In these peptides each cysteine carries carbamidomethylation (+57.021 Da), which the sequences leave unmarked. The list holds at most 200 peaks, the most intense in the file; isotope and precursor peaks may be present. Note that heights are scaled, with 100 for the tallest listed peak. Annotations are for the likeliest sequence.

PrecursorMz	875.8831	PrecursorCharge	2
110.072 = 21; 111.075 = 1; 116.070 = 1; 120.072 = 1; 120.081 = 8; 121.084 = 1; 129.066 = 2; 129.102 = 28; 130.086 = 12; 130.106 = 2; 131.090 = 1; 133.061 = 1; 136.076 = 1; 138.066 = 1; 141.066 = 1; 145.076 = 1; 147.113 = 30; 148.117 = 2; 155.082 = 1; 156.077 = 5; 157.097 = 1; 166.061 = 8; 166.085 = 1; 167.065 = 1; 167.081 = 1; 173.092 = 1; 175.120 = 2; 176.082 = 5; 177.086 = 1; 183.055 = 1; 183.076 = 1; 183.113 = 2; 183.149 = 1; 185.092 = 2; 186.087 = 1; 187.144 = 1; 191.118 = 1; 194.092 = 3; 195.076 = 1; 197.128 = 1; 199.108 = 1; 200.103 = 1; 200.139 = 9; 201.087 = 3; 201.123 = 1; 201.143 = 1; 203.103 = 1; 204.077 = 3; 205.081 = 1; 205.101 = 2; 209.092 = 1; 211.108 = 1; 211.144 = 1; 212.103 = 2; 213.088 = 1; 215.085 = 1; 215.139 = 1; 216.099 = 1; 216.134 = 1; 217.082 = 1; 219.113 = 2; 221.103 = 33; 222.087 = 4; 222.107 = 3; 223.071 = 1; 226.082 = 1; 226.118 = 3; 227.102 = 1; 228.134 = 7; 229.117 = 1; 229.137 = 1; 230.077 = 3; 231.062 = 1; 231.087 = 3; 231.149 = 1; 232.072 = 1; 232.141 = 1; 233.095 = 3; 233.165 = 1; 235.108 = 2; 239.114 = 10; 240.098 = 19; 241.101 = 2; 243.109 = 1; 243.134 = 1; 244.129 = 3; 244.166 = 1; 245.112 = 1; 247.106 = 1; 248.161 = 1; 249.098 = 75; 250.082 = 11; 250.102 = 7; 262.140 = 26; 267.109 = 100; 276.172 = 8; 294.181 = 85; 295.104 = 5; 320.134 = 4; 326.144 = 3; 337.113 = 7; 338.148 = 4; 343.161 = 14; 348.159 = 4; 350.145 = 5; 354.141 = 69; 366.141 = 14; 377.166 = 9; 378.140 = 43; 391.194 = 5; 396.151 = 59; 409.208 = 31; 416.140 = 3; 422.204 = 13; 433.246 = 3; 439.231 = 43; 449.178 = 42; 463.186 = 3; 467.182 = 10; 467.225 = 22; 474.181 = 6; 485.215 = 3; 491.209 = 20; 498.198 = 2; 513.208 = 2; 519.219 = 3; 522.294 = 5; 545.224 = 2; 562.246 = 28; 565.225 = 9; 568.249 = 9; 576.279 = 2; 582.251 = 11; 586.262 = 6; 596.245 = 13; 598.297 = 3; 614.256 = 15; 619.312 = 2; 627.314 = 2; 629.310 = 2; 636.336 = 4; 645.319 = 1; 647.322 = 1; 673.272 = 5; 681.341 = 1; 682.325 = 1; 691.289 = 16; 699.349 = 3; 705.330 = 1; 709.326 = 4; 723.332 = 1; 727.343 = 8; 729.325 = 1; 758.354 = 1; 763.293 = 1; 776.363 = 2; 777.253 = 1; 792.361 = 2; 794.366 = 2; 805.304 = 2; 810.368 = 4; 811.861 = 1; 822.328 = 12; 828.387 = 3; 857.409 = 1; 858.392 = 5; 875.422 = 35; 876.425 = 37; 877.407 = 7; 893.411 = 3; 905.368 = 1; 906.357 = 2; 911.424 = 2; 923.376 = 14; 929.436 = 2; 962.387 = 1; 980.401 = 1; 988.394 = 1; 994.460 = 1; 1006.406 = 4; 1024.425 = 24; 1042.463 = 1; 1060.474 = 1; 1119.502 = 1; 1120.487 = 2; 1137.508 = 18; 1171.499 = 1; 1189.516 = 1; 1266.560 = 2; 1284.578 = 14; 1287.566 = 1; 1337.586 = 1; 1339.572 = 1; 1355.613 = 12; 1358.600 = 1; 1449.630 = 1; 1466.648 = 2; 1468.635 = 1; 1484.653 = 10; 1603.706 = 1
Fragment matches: imm. H (110.072), imm. H M+1 (111.075), imm. F (120.081), imm. F M+1 (121.084), y_1-H2O (129.102), y_1-NH3 (130.086), y_1-H2O M+1 (130.106), y_1-NH3 M+1 (131.090), y_1 (147.113), y_1 M+1 (148.117), internal EA-CO (173.092), internal EA-H2O (183.076), internal TT-H2O (185.092), internal AN (186.087), internal LT-CO (187.144), internal AF-CO (191.118), internal LT-H2O (197.128), internal EA (201.087), internal TT (203.103), internal TM-CO (205.101), internal TM-H2O (215.085), internal LT (215.139), internal AF (219.113), internal ND (230.077), internal DD (231.062), internal TM (233.095), a_2 (239.114), y_2-H2O (244.129), y_2-NH3 (245.112), b_2-H2O (249.098), b_2-H2O M+1 (250.102), y_2 (262.140), b_2 (267.109), internal HEA-H2O (320.134), internal HEA (338.148), y_3 (377.166), b_3-H2O (378.140), b_3 (396.151), internal ANDD (416.140), internal AFLT (433.246), b_4-H2O (449.178), internal TTME (463.186), y_4-NH3 (474.181), internal HEAF (485.215), y_4 (491.209), y_5-NH3 (545.224), y_5 (562.246), b_10-H2O²⁺ (586.262), b_5-H2O (596.245), b_5 (614.256), y_6-H2O (673.272), y_6 (691.289), a_6 (699.349), b_6-H2O (709.326), b_6 (727.343), y_7-NH3 (805.304), y_7 (822.328), b_7 (828.387), y_8-H2O (905.368), y_8-NH3 (906.357), b_8-H2O (911.424), y_8 (923.376), b_8 (929.436), y_9-H2O (1006.406), y_9 (1024.425), b_9-H2O (1042.463), b_9 (1060.474), y_10-H2O (1119.502), y_10-NH3 (1120.487), y_10 (1137.508), b_10-H2O (1171.499), b_10 (1189.516), y_11-H2O (1266.560), y_11 (1284.578), y_12 (1355.613), y_13-H2O (1466.648), y_13 (1484.653), y_14-H2O (1603.706)
Shortlist: {"EHEAFLTTMEANDDK": "99%"}
Modified residues: none
Chemical formula: C73H111N19O29S
Calculated mass: 1749.7516 Da
Mass error: +0.0 ppm
Cleavages seen: 13 of 14
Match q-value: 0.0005

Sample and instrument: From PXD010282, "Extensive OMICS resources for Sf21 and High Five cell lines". The study covers Spodoptera frugiperda and Trichoplusia ni. Sample details: strain: Sf21; material: cells; extract: tryptic peptides, high pH reversed-phase prefractionated; method: MaxQuant Andromeda peak list, HCD FTMS. Digest: trypsin. Peaks come from MaxQuant's processed lists, in which most multiply charged fragments are given as 1+.